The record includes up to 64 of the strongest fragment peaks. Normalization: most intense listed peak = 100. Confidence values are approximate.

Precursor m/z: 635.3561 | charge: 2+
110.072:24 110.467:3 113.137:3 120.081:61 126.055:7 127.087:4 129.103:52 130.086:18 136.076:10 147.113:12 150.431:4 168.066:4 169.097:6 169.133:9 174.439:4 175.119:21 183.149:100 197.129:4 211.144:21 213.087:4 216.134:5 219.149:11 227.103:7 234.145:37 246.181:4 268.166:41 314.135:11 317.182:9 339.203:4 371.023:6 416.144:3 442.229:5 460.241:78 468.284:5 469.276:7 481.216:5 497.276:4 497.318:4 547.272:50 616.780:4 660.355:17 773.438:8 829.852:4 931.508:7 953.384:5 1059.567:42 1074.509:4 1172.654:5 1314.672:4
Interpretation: PLGASALLSPESK, 99%
Formula: C56H96N14O19
Theoretical neutral mass: 1268.6976 Da
Observed mass: 1268.698 Da
Termini: one end was not made by the enzyme
Stretches of unproven order: S5-A6, P10-E11
Ions assigned: 183.149 a2, 460.241 y4, 129.103 y1-H2O, 547.272 y5, 1059.567 y11, 268.166 b3, 234.145 y2, 211.144 b2, 130.086 y1-NH3, 660.355 y6, 147.113 y1, 314.135 int. SPE, 773.438 y7, 931.508 y9, 469.276 a6, 227.103 int. PE, 442.229 y4-H2O, 1172.654 y12, 216.134 y2-H2O, 497.276 b6, 339.203 b4

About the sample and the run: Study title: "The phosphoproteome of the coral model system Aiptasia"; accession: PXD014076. The sample comes from Exaiptasia diaphana. Phosphoproteomics of the sea anemone Aiptasia comparing aposymbiotic (symbiont-free) and symbiotic anemones. Sample conditions: material: whole anemones; extract: TiO2 phosphopeptide enrichment after high pH fractionation. The digestion used trypsin. The peak lists were processed by MaxQuant, which moves fragments of known charge to their 1+ m/z.